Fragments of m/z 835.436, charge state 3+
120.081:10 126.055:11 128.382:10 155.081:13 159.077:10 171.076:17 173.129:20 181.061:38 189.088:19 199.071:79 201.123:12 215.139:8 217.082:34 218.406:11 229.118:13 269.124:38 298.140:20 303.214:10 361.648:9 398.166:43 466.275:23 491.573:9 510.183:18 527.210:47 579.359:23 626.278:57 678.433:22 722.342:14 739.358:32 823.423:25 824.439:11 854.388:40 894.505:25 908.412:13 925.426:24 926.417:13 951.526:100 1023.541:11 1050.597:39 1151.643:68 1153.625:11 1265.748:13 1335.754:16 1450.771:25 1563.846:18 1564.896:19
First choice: ESVPGNEEVIDAITVGSEVLYRK - 99%
Explained intensity: 68%
Precursor neutral mass: 2503.286 Da
Peaks accounted for: 951.53 y8, 199.07 b2-H2O, 1151.64 y10, 626.28 int(PGNEEV), 527.21 int(PGNEE), 398.17 int(PGNE), 1050.60 y9, 269.12 int(PGN), 217.08 b2, 894.51 y7, 1450.77 y13, 466.28 y3, 579.36 y4, 678.43 y5, 173.13 int(TV-CO), 298.14 b3-H2O, 189.09 a2, 1563.85 y14, 1335.75 y12, 155.08 int(PG), 229.12 int(EV), 201.12 int(TV), 303.21 y2, 215.14 int(IT)

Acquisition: Trypsin shaving of the conidial surface of four Aspergillus species (A. fumigatus, A. fischeri, A. oerlinghausenensis, A. lentulus) in resting and swollen (4 h germinated) conidia. The aim is to find surface proteins unique to A. fumigatus. Three biological replicates per species. Conditions of this sample: material: conidial surface peptides (trypsin shaving); medium: potato dextrose agar. enzyme=trypsin. Spectrometer: Q Exactive HF.